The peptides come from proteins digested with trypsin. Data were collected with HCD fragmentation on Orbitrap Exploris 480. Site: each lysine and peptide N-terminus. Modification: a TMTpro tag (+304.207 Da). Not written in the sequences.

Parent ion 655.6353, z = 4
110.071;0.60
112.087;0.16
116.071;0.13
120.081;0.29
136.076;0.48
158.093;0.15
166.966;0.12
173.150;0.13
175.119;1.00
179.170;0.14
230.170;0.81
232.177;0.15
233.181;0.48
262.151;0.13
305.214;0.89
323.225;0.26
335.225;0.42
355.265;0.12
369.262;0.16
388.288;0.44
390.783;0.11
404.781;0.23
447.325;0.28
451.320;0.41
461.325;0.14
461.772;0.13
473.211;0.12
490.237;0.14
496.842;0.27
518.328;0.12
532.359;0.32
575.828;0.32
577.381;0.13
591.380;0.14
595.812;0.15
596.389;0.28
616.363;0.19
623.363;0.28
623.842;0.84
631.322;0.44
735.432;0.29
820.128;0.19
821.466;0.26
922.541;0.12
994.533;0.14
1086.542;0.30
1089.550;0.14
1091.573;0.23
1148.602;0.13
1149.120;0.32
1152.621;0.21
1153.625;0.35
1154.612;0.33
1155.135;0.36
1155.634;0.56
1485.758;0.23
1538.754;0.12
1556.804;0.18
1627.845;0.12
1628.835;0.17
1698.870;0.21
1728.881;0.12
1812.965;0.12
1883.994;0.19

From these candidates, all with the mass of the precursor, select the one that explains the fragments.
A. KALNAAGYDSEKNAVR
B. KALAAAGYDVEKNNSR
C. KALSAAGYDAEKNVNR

B = KALAAAGYDVEKNNSR. Per candidate, the matched b and y ions number 5 for A, 17 for B and 5 for C.

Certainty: 99%
Matched peaks: 175.119 [y1]; 305.214 [whole tag]; 136.076 [Imm-Y]; 532.359 [b5 2+]; 575.828 [y7 2+]; 735.432 [b9 2+]; 596.389 [b7 2+]; 496.842 [b4 2+]; 404.781 [b2 2+]; 1485.758 [y10]; 1698.870 [y13]; 1556.804 [y11]; 1628.835 [y12 13C]; 112.087 [Imm-R-NH3]; 369.262 [b1 2+]; 158.093 [y1-NH3]; 490.237 [y4]; 461.325 [b3 2+]; 262.151 [y2]; 461.772 [y5 2+]; 922.541 [y5]; 1627.845 [y12]; 473.211 [y4-NH3]